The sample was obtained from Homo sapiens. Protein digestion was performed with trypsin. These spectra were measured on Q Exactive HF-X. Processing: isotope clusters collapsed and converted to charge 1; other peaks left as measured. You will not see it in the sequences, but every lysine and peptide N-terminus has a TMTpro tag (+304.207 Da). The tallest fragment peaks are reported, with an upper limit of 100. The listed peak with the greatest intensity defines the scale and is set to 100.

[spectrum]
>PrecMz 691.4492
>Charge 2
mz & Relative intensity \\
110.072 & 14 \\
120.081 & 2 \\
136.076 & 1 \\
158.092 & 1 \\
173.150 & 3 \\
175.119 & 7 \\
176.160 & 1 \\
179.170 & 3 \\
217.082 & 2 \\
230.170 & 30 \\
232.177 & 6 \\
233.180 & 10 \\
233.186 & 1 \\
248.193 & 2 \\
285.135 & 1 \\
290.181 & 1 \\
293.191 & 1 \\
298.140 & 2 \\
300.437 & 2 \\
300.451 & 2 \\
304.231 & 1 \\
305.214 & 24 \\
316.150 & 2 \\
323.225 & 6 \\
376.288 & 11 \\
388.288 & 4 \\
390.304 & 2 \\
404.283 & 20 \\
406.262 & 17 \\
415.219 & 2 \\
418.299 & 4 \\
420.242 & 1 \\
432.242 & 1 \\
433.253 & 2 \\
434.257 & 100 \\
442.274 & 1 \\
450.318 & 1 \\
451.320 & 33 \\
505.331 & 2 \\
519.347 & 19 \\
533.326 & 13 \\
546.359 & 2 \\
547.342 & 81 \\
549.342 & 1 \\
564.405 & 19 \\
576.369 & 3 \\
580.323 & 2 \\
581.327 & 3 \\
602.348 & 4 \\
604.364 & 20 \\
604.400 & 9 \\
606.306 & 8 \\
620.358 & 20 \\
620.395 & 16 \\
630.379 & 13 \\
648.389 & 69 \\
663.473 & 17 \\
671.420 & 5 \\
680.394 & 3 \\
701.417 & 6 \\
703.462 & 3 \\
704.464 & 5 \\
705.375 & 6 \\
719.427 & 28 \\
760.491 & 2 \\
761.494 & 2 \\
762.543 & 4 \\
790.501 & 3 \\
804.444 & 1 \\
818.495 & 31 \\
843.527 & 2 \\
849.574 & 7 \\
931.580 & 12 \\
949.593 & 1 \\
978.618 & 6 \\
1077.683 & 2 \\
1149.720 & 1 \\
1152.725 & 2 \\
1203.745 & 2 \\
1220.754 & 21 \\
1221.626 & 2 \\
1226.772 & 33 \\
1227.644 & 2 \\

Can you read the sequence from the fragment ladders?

Since the precursor at m/z 691.4492 has charge 2+, its neutral mass is 1380.884 Da.

The y series goes from the C-terminus, and its starting value is water plus a proton (19.018):
y1 451.320: +432.302 = K(+304.21)
y2 564.405: +113.085 = L/I
y3 663.473: +99.068 = V
y4 762.543: +99.070 = V
y5 849.574: +87.031 = S
y6 978.618: +129.044 = E
Gap between the last y ion and the whole peptide (MH+): 403.27 = V with the terminal +304.21

b series, read from the N-terminus, starting from a proton (1.007):
b1 404.283: +403.276 = V with the terminal +304.21
b2 533.326: +129.043 = E
b3 620.358: +87.032 = S
b4 719.427: +99.069 = V
b5 818.495: +99.068 = V
b6 931.580: +113.085 = L/I
Gap from the last b ion to MH+ - H2O: 432.30 = K(+304.21)

VESVVIK, calculated mass 1380.884 Da, is the peptide that was matched. The ladders do not distinguish L from I.

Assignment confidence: 0.99
Explained peaks:
ion	m/z
internal-ESV-H2O	298.140
whole tag	305.214
internal-ESV	316.150
a1	376.288
b1	404.283
internal-ESVV	415.219
y1	451.320
a2	505.331
b2	533.326
y2	564.405
b3-H2O	602.348
b3	620.358
y3	663.473
b4-H2O	701.417
b4	719.427
y4	762.543
a5	790.501
b5	818.495
y5	849.574
b6	931.580
y6	978.618